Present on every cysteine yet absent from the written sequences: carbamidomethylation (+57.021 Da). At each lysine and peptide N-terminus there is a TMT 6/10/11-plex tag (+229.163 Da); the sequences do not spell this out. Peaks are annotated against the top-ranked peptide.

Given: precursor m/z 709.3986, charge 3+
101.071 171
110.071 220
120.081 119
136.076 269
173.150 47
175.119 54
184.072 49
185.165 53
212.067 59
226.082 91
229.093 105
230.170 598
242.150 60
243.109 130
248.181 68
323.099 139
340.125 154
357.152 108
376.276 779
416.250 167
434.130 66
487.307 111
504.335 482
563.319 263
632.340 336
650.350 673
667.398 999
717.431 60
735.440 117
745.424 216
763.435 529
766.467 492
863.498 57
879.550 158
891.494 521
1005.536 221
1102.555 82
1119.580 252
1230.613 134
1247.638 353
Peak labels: 101.07 immonium Q; 120.08 immonium F; 136.08 immonium Y; 229.09 int NN; 230.17 tag ion; 242.15 int IQ; 243.11 int QN; 357.15 int QNN; 376.28 y1; 416.25 b1; 487.31 y2-NH3; 504.34 y2; 563.32 b2; 632.34 b3-H2O; 650.35 b3; 667.40 y3; 735.44 a4; 745.42 b4-H2O; 763.44 b4; 766.47 y4; 863.50 a5; 879.55 y5; 891.49 b5; 1005.54 b6; 1102.56 b7-NH3; 1119.58 b7; 1230.61 b8-NH3; 1247.64 b8
Top hit: WFSIQNNQLVYQK 99%
Mods: only the fixed ones | Formula: C94[13C]8H154N22[15N]2O25 | Monoisotopic mass: 2125.1726 Da | Cleavages seen: 12 of 12 | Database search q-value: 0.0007 | Source protein: Arf-GAP with coiled-coil, ANK repeat and PH domain-containing protein 2 (ACAP2, Q15057) | Position in protein: 288-300 | Organism: Homo sapiens | Observed mass: 2125.174 Da | Order not shown by the fragments: none

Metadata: Species of origin: Homo sapiens. Cleaved with trypsin. Instrument used: Q Exactive HF-X. The peak lists were processed by MaxQuant, which moves fragments of known charge to their 1+ m/z.